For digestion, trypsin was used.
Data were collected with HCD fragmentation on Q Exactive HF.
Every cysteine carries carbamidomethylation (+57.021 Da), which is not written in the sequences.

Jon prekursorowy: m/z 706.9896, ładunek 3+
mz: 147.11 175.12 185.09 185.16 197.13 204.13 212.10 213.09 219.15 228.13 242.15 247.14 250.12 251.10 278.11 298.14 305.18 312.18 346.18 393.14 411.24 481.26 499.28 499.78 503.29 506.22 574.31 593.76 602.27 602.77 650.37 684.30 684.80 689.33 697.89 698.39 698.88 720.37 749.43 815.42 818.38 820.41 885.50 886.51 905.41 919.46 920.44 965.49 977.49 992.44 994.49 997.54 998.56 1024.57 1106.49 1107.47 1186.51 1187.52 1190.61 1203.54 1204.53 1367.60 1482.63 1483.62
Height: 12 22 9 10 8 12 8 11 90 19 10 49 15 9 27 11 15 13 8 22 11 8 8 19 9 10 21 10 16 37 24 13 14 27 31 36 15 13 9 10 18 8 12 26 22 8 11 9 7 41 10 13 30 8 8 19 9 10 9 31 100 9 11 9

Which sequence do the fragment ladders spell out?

Precursor m/z 706.9896 at 3+ works out to 2117.947 Da neutral mass.

y series read C-terminus first; origin at water plus a proton (19.018):
y1 175.12: +156.10 = R
y2 312.18: +137.06 = H
y3 411.24: +99.06 = V
y4 574.31: +163.07 = Y
y5 689.33: +115.02 = D
y6 818.38: +129.05 = E
y7 905.41: +87.03 = S
y8 992.44: +87.03 = S
y9 1107.47: +115.03 = perhaps D
y10 1204.53: +97.06 = P
y11 1367.60: +163.07 = Y
y12 1482.63: +115.03 = D
Gap between the last y ion and the whole peptide (MH+): 636.32 = a stretch that the mass alone does not identify

Combined: [gap 636.32]DYP[gap 115.03]SSEDYVHR. These steps give only the mass of each gap.

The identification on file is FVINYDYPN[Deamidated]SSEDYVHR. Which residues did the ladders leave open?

636.32 = FVINY (calculated 636.327)
115.03 = N[Deamidated] (calculated 115.027)
The peptide's calculated mass is 2117.933 Da.

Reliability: firm, 98%
Annotation: 175.12 [y1+], 185.09 [internal PN[Deamidated]-CO], 213.09 [internal PN[Deamidated]], 219.15 [a2+], 228.13 [internal IN], 247.14 [b2+], 250.12 [internal NY-CO], 278.11 [internal NY], 312.18 [y2+], 393.14 [internal NYD], 411.24 [y3+], 506.22 [internal INYD], 574.31 [y4+], 593.76 [y10-H2O++], 602.77 [y10++], 684.30 [y11++], 684.80 [y11++ iso1], 689.33 [y5+], 818.38 [y6+], 905.41 [y7+], 992.44 [y8+], 994.49 [b8-H2O+], 1107.47 [y9+], 1186.51 [y10-H2O+], 1187.52 [y10-NH3+], 1204.53 [y10+], 1367.60 [y11+], 1482.63 [y12+]